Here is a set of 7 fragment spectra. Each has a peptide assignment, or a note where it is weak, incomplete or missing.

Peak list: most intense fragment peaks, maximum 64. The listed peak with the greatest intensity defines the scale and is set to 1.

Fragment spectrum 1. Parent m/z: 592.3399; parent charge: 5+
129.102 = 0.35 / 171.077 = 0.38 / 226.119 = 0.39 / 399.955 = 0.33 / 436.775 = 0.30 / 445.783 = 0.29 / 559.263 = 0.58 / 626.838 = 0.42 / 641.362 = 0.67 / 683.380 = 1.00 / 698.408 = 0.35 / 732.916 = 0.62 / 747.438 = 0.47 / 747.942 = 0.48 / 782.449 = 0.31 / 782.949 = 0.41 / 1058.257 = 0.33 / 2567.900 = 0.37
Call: DKVGAKPGREVDLVVITSKYDGKNKKL - low, 60%; other - low, 40%
Matched peaks:
129.102 = 0.35 unknown / 171.077 = 0.38 unknown / 226.119 = 0.39 b2-H2O+ / 399.955 = 0.33 unknown / 436.775 = 0.30 unknown / 445.783 = 0.29 unknown / 559.263 = 0.58 unknown / 626.838 = 0.42 b12++ / 641.362 = 0.67 y11++ / 683.380 = 1.00 b13++ / 698.408 = 0.35 unknown / 732.916 = 0.62 b14++ / 747.438 = 0.47 y13++ / 747.942 = 0.48 y13++ 13C / 782.449 = 0.31 b15++ / 782.949 = 0.41 b15++ 13C / 1058.257 = 0.33 unknown / 2567.900 = 0.37 unknown

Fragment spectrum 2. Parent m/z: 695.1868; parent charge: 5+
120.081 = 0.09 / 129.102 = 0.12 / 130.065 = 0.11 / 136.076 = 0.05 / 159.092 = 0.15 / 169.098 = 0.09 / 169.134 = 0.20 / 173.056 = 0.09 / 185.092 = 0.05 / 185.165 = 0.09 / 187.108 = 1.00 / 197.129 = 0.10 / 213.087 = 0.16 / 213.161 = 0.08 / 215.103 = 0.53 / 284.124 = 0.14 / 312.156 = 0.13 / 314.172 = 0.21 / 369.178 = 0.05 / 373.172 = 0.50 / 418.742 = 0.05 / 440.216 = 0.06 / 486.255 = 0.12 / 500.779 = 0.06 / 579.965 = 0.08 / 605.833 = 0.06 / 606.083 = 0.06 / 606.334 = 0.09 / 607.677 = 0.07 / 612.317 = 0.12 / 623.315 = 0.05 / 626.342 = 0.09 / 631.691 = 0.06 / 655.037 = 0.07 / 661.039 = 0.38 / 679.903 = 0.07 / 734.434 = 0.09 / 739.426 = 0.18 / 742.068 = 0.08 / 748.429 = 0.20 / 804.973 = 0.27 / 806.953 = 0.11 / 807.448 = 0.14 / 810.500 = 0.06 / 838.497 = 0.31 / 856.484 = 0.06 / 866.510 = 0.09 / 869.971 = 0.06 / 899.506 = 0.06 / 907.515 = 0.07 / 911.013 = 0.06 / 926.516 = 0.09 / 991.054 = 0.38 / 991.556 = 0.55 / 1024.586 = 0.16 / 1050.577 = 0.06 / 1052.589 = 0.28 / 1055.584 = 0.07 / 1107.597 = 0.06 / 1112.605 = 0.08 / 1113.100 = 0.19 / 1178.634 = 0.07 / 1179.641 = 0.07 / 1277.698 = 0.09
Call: DVVLVRPSWPVDGAPATVHVLSLRAAAAHLPDAA - fairly high, 90%
Matched peaks:
120.081 = 0.09 unknown / 129.102 = 0.12 unknown / 130.065 = 0.11 unknown / 136.076 = 0.05 unknown / 159.092 = 0.15 imm W / 169.098 = 0.09 internal AP / 169.134 = 0.20 internal PV-CO / 173.056 = 0.09 internal DG / 185.092 = 0.05 internal PS / 185.165 = 0.09 internal VL-CO / 187.108 = 1.00 a2+ / 197.129 = 0.10 internal PV / 213.087 = 0.16 internal PD / 213.161 = 0.08 internal VL / 215.103 = 0.53 b2+ / 284.124 = 0.14 internal PDA / 312.156 = 0.13 internal PVD / 314.172 = 0.21 b3+ / 369.178 = 0.05 internal PVDG / 373.172 = 0.50 y4+ / 418.742 = 0.05 unknown / 440.216 = 0.06 internal PVDGA / 486.255 = 0.12 y5+ / 500.779 = 0.06 unknown / 579.965 = 0.08 unknown / 605.833 = 0.06 unknown / 606.083 = 0.06 unknown / 606.334 = 0.09 unknown / 607.677 = 0.07 unknown / 612.317 = 0.12 unknown / 623.315 = 0.05 y6+ / 626.342 = 0.09 unknown / 631.691 = 0.06 unknown / 655.037 = 0.07 unknown / 661.039 = 0.38 y20+++ / 679.903 = 0.07 unknown / 734.434 = 0.09 unknown / 739.426 = 0.18 unknown / 742.068 = 0.08 y23+++ / 748.429 = 0.20 unknown / 804.973 = 0.27 unknown / 806.953 = 0.11 y16++ / 807.448 = 0.14 y25+++ / 810.500 = 0.06 unknown / 838.497 = 0.31 unknown / 856.484 = 0.06 y17++ / 866.510 = 0.09 b8+ / 869.971 = 0.06 unknown / 899.506 = 0.06 unknown / 907.515 = 0.07 unknown / 911.013 = 0.06 unknown / 926.516 = 0.09 unknown / 991.054 = 0.38 y20++ / 991.556 = 0.55 y20++ 13C / 1024.586 = 0.16 unknown / 1050.577 = 0.06 unknown / 1052.589 = 0.28 b9+ / 1055.584 = 0.07 unknown / 1107.597 = 0.06 unknown / 1112.605 = 0.08 y23++ / 1113.100 = 0.19 y23++ 13C / 1178.634 = 0.07 unknown / 1179.641 = 0.07 unknown / 1277.698 = 0.09 unknown

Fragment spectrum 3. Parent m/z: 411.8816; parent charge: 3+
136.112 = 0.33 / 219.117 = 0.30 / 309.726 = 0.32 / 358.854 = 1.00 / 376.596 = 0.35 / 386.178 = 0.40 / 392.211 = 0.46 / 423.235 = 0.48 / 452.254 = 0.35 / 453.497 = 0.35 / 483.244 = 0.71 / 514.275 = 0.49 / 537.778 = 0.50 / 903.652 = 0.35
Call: DNRKPAEGPHL - fairly high, 90%
Matched peaks:
136.112 = 0.33 unknown / 219.117 = 0.30 unknown / 309.726 = 0.32 unknown / 358.854 = 1.00 unknown / 376.596 = 0.35 unknown / 386.178 = 0.40 b3+ / 392.211 = 0.46 unknown / 423.235 = 0.48 y4+ / 452.254 = 0.35 unknown / 453.497 = 0.35 unknown / 483.244 = 0.71 b9++ / 514.275 = 0.49 b4+ / 537.778 = 0.50 unknown / 903.652 = 0.35 unknown

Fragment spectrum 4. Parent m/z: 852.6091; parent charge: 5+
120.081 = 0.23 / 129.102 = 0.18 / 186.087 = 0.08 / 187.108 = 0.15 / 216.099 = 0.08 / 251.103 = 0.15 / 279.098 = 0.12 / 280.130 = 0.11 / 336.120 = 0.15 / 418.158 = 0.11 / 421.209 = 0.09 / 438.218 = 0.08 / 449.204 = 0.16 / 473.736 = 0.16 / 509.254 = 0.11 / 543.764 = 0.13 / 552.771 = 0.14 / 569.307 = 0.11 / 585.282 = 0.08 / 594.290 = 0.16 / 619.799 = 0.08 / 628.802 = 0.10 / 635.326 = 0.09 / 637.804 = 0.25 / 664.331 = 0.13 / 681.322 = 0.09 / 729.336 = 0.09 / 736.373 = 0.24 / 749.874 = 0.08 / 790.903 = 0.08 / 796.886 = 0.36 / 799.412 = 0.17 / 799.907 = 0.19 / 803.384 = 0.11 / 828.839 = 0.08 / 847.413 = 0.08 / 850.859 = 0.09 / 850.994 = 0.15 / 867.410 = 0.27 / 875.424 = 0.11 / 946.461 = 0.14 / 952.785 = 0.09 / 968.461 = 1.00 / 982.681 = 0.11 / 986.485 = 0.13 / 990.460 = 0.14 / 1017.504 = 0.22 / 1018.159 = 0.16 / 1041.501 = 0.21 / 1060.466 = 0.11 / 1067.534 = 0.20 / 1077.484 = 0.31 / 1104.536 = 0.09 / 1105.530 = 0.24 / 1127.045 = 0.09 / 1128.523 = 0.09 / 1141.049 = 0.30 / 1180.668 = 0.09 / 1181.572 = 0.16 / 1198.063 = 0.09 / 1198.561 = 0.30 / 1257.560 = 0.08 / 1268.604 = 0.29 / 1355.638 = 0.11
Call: DSNTPNEKEKIELVPESKSNENIEENTISDEDRQNTI - low, 60%; other - low, 40%
Matched peaks:
120.081 = 0.23 unknown / 129.102 = 0.18 unknown / 186.087 = 0.08 unknown / 187.108 = 0.15 unknown / 216.099 = 0.08 unknown / 251.103 = 0.15 unknown / 279.098 = 0.12 unknown / 280.130 = 0.11 unknown / 336.120 = 0.15 unknown / 418.158 = 0.11 b4+ / 421.209 = 0.09 unknown / 438.218 = 0.08 y7++ / 449.204 = 0.16 unknown / 473.736 = 0.16 unknown / 509.254 = 0.11 unknown / 543.764 = 0.13 unknown / 552.771 = 0.14 unknown / 569.307 = 0.11 unknown / 585.282 = 0.08 unknown / 594.290 = 0.16 unknown / 619.799 = 0.08 b11-H2O++ / 628.802 = 0.10 b11++ / 635.326 = 0.09 unknown / 637.804 = 0.25 y11-NH3++ / 664.331 = 0.13 unknown / 681.322 = 0.09 unknown / 729.336 = 0.09 unknown / 736.373 = 0.24 unknown / 749.874 = 0.08 b13++ / 790.903 = 0.08 b14-NH3++ / 796.886 = 0.36 unknown / 799.412 = 0.17 b14++ / 799.907 = 0.19 b14++ 13C / 803.384 = 0.11 unknown / 828.839 = 0.08 unknown / 847.413 = 0.08 unknown / 850.859 = 0.09 unknown / 850.994 = 0.15 unknown / 867.410 = 0.27 unknown / 875.424 = 0.11 y7+ / 946.461 = 0.14 unknown / 952.785 = 0.09 unknown / 968.461 = 1.00 unknown / 982.681 = 0.11 unknown / 986.485 = 0.13 unknown / 990.460 = 0.14 y8+ / 1017.504 = 0.22 unknown / 1018.159 = 0.16 unknown / 1041.501 = 0.21 unknown / 1060.466 = 0.11 y9-NH3+ / 1067.534 = 0.20 unknown / 1077.484 = 0.31 y9+ / 1104.536 = 0.09 unknown / 1105.530 = 0.24 unknown / 1127.045 = 0.09 unknown / 1128.523 = 0.09 unknown / 1141.049 = 0.30 unknown / 1180.668 = 0.09 unknown / 1181.572 = 0.16 unknown / 1198.063 = 0.09 unknown / 1198.561 = 0.30 unknown / 1257.560 = 0.08 unknown / 1268.604 = 0.29 unknown / 1355.638 = 0.11 unknown

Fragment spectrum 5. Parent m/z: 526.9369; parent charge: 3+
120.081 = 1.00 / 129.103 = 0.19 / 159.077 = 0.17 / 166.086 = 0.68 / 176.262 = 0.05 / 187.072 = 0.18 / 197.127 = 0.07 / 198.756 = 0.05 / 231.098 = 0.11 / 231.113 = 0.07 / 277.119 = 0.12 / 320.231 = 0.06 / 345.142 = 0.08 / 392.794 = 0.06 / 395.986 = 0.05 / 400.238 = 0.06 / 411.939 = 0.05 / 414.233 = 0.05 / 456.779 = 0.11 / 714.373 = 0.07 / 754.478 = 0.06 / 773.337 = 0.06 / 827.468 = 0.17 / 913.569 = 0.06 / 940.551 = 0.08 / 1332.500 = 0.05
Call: DAAKKEAIITENEF - fairly high, 90%
Matched peaks:
120.081 = 1.00 imm F / 129.103 = 0.19 unknown / 159.077 = 0.17 a2+ / 166.086 = 0.68 y1+ / 176.262 = 0.05 unknown / 187.072 = 0.18 b2+ / 197.127 = 0.07 unknown / 198.756 = 0.05 unknown / 231.098 = 0.11 internal TE / 231.113 = 0.07 unknown / 277.119 = 0.12 y2-H2O+ / 320.231 = 0.06 unknown / 345.142 = 0.08 internal TEN / 392.794 = 0.06 unknown / 395.986 = 0.05 unknown / 400.238 = 0.06 unknown / 411.939 = 0.05 unknown / 414.233 = 0.05 b8++ / 456.779 = 0.11 unknown / 714.373 = 0.07 b7+ / 754.478 = 0.06 unknown / 773.337 = 0.06 unknown / 827.468 = 0.17 b8+ / 913.569 = 0.06 unknown / 940.551 = 0.08 b9+ / 1332.500 = 0.05 unknown

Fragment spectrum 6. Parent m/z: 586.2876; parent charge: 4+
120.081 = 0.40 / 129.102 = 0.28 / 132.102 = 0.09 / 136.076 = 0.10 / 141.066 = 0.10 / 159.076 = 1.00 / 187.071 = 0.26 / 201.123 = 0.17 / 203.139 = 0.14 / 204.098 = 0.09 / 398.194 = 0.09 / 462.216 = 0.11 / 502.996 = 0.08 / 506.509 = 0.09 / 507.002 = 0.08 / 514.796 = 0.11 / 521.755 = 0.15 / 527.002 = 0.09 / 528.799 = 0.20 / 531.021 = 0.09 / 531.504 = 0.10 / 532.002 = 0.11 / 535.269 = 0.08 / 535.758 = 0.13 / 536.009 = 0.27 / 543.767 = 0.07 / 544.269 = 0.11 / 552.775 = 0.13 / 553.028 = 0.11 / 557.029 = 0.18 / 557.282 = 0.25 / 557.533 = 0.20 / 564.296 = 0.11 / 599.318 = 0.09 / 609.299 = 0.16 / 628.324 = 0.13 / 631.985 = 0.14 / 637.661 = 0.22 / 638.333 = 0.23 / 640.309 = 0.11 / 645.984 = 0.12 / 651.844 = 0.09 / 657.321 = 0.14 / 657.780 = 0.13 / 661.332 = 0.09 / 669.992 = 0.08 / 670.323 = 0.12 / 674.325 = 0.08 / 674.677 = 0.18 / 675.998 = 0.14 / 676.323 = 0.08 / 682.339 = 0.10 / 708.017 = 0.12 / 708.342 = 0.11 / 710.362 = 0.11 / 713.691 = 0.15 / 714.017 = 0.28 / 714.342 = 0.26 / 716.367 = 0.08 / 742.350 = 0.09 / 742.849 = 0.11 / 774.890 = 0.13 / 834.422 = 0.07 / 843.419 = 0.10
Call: DAQDKVHEFEDAARGKLNDLA - fairly high, 90%
Matched peaks:
120.081 = 0.40 imm F / 129.102 = 0.28 unknown / 132.102 = 0.09 unknown / 136.076 = 0.10 unknown / 141.066 = 0.10 unknown / 159.076 = 1.00 a2+ / 187.071 = 0.26 b2+ / 201.123 = 0.17 unknown / 203.139 = 0.14 y2+ / 204.098 = 0.09 unknown / 398.194 = 0.09 unknown / 462.216 = 0.11 b8++ / 502.996 = 0.08 unknown / 506.509 = 0.09 unknown / 507.002 = 0.08 unknown / 514.796 = 0.11 y10++ / 521.755 = 0.15 unknown / 527.002 = 0.09 unknown / 528.799 = 0.20 unknown / 531.021 = 0.09 unknown / 531.504 = 0.10 unknown / 532.002 = 0.11 unknown / 535.269 = 0.08 unknown / 535.758 = 0.13 b9++ / 536.009 = 0.27 unknown / 543.767 = 0.07 unknown / 544.269 = 0.11 unknown / 552.775 = 0.13 unknown / 553.028 = 0.11 unknown / 557.029 = 0.18 unknown / 557.282 = 0.25 unknown / 557.533 = 0.20 y20++++ / 564.296 = 0.11 unknown / 599.318 = 0.09 unknown / 609.299 = 0.16 unknown / 628.324 = 0.13 y12-NH3++ / 631.985 = 0.14 unknown / 637.661 = 0.22 b17+++ / 638.333 = 0.23 y17+++ / 640.309 = 0.11 unknown / 645.984 = 0.12 unknown / 651.844 = 0.09 unknown / 657.321 = 0.14 b6+ / 657.780 = 0.13 b11++ / 661.332 = 0.09 unknown / 669.992 = 0.08 unknown / 670.323 = 0.12 unknown / 674.325 = 0.08 unknown / 674.677 = 0.18 unknown / 675.998 = 0.14 unknown / 676.323 = 0.08 unknown / 682.339 = 0.10 unknown / 708.017 = 0.12 unknown / 708.342 = 0.11 unknown / 710.362 = 0.11 y13++ / 713.691 = 0.15 unknown / 714.017 = 0.28 b19+++ / 714.342 = 0.26 unknown / 716.367 = 0.08 unknown / 742.350 = 0.09 unknown / 742.849 = 0.11 unknown / 774.890 = 0.13 y14++ / 834.422 = 0.07 y15-H2O++ / 843.419 = 0.10 y15++

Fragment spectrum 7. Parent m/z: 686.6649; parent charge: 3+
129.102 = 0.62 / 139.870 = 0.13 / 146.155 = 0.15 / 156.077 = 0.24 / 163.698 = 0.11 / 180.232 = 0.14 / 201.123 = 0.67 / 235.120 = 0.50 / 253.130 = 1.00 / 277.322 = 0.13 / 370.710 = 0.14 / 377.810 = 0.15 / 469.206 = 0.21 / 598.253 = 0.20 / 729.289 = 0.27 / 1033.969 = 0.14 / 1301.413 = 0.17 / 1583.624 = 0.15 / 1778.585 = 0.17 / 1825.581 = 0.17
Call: DIKSKDTQQATLMETDPH - fairly high, 90%
Matched peaks:
129.102 = 0.62 unknown / 139.870 = 0.13 unknown / 146.155 = 0.15 unknown / 156.077 = 0.24 y1+ / 163.698 = 0.11 unknown / 180.232 = 0.14 unknown / 201.123 = 0.67 a2+ / 235.120 = 0.50 y2-H2O+ / 253.130 = 1.00 y2+ / 277.322 = 0.13 unknown / 370.710 = 0.14 unknown / 377.810 = 0.15 unknown / 469.206 = 0.21 y4+ / 598.253 = 0.20 y5+ / 729.289 = 0.27 y6+ / 1033.969 = 0.14 unknown / 1301.413 = 0.17 unknown / 1583.624 = 0.15 unknown / 1778.585 = 0.17 unknown / 1825.581 = 0.17 unknown

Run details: The origin of the sample is Trichoplusia ni. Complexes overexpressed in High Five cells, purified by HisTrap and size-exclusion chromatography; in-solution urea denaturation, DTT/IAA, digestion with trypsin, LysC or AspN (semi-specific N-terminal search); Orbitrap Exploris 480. The sample: strain: High Five cells; material: purified recombinant human UBR4/KCMF1/CALM1 complex with copurified insect proteins; extract: HisTrap affinity and size-exclusion purification. Proteins were cut into peptides with Asp-N. The measurements used Orbitrap Exploris 480 as the mass spectrometer and HCD for fragmentation.